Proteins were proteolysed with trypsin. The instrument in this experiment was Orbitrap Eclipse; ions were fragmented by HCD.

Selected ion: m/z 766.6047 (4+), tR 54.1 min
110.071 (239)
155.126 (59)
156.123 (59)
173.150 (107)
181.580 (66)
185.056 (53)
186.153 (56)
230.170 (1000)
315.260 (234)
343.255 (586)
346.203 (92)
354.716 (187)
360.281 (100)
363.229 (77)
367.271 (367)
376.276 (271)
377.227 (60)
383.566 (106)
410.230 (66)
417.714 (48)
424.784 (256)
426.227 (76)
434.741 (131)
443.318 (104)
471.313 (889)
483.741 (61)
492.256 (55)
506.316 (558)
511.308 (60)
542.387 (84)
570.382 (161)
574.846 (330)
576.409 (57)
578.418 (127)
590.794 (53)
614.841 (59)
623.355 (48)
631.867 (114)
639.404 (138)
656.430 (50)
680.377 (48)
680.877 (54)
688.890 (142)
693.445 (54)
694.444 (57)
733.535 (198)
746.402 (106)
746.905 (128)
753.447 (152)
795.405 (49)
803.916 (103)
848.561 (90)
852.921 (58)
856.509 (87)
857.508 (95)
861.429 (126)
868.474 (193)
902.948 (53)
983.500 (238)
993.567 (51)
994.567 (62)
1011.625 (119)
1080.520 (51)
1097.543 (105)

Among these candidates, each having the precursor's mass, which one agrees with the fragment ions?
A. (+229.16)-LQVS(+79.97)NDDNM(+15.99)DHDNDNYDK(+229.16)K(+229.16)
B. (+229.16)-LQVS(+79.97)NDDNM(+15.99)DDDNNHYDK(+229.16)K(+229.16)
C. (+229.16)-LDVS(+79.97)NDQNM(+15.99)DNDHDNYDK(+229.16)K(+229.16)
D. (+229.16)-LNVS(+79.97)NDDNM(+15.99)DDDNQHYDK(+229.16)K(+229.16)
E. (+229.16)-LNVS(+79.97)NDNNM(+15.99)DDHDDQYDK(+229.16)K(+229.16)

Option B. Count of matched b and y ions: 12 for A, 17 for B, 11 for C, 10 for D and 8 for E.

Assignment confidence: 99%
Fragment assignments: 376.276 is y1+, 733.535 is y2+, 367.271 is y2++, 848.561 is y3+, 424.784 is y3++, 1011.625 is y4+, 506.316 is y4++, 574.846 is y5++, 383.566 is y5+++, 631.867 is y6++, 688.890 is y7++, 746.402 is y8++, 803.916 is y9++, 861.429 is y10++, 343.255 is b1+, 471.313 is b2+, 570.382 is b3+, 623.355 is y6-NH3++, 680.377 is y7-NH3++, 795.405 is y9-NH3++, 852.921 is y10-NH3++, 639.404 is b4-H3PO4+, 753.447 is b5-H3PO4+, 868.474 is b6-H3PO4+, 983.500 is b7-H3PO4+, 1097.543 is b8-H3PO4+, 315.260 is a1+, 443.318 is a2+, 542.387 is a3+, 110.071 is imm(H), 230.170 is intact tag, 680.877 is y7-NH3++ M+1, 746.905 is y8++ M+1